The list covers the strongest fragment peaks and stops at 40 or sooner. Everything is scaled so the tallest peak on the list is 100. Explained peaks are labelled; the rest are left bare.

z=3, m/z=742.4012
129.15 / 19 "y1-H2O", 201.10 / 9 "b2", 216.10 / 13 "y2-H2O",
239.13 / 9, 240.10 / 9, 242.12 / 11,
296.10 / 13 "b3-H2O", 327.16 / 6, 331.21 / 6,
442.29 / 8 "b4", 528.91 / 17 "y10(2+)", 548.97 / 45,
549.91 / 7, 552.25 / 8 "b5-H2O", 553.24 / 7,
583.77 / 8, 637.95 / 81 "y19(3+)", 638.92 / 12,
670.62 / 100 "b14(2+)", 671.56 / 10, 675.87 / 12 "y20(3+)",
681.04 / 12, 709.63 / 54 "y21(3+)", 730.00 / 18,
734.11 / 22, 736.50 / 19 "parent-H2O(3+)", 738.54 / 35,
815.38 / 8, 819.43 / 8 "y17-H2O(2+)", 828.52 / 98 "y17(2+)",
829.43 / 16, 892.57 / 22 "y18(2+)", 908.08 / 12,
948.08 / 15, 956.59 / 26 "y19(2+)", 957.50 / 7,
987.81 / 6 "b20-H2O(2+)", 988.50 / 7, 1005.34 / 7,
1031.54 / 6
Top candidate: VTLQKPGESGGDGLRPQIASSK 0.90
Modifications: none
Formula: C94H161N29O33
Monoisotopic mass: 2224.1812 Da
Protein: Mediator of RNA polymerase II transcription subunit 1 (Med1, Q925J9)
Residues: 1410-1431
Observed mass: 2224.182 Da
Residues whose order the peaks leave open: P6-D12, G13-L14, R15-K22

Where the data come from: Species: Mus musculus. Recorded for this sample: strain: Swiss; material: brain synaptic membrane fraction; time: postnatal day 15; extract: co-immunoprecipitation, on-bead tryptic digest. Digestion protease: trypsin. The spectra come from Orbitrap Fusion, and fragmentation was by HCD. Fragment m/z values are accurate only to about 0.5.